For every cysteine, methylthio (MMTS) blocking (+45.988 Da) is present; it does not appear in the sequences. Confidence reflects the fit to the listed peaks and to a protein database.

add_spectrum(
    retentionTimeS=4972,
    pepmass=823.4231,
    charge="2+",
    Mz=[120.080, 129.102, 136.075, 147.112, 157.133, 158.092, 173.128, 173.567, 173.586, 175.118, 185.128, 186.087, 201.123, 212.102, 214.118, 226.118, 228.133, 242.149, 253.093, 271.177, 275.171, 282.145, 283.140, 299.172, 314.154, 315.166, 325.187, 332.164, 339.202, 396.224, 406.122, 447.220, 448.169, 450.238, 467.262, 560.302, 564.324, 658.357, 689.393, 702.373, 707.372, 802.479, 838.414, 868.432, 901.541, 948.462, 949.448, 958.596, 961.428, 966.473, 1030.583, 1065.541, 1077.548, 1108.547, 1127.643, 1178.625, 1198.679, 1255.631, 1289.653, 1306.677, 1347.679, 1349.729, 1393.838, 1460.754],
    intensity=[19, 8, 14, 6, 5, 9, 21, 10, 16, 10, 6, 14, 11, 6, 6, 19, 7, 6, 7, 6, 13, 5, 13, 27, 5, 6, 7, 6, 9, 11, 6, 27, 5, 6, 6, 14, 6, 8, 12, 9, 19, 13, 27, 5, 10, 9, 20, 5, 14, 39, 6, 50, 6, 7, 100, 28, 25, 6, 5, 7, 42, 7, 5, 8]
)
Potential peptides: {"NALCAPEVISLINSR": "near certain, 99%"}
Mods: only the fixed ones; Chemical formula: C69H120N20O22S2; Mass error: -0.7 ppm; Backbone bonds with an ion: 9 of 14; From protein: FAS-associated factor 2 (Faf2, Q3TDN2); Residues: 191-205; Taxon: Mus musculus; Order taken from the database: N1-A2, S10-S14
Fragment ions: {"a2": 158.092, "y1": 175.118, "b2": 186.087, "a3": 271.177, "b3-NH3": 282.145, "b3": 299.172, "internal-INS": 315.166, "b4": 448.169, "y10^2": 564.324, "y6": 689.393, "y7": 802.479, "y8": 901.541, "y9": 1030.583, "y10": 1127.643, "y11": 1198.679, "y12": 1347.679, "y13": 1460.754}
Another precursor seems to contribute: LAGPQLVQMFIGDGAK, 2+, precursor 822.94. Ions: y1 147.112, b2 185.128, b3 242.149, y3 275.171, b4 339.202, y5 447.220, b5 467.262, y6 560.302, y7 707.372, y8 838.414, y9 966.473, y10 1065.541, y11 1178.625, y12 1306.677

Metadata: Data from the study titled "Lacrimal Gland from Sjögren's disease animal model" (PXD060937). The material is from Mus musculus. Recorded for this sample: material: lacrimal gland; strain: NOR/LtJ (NOD-derived); health: Sjögren's disease model (dry eye); time: 38 weeks of age; extract: urea lysate, S-Trap tryptic digest. Enzymatic digestion was performed using trypsin. Recorded with HCD fragmentation (instrument: Orbitrap Fusion ETD).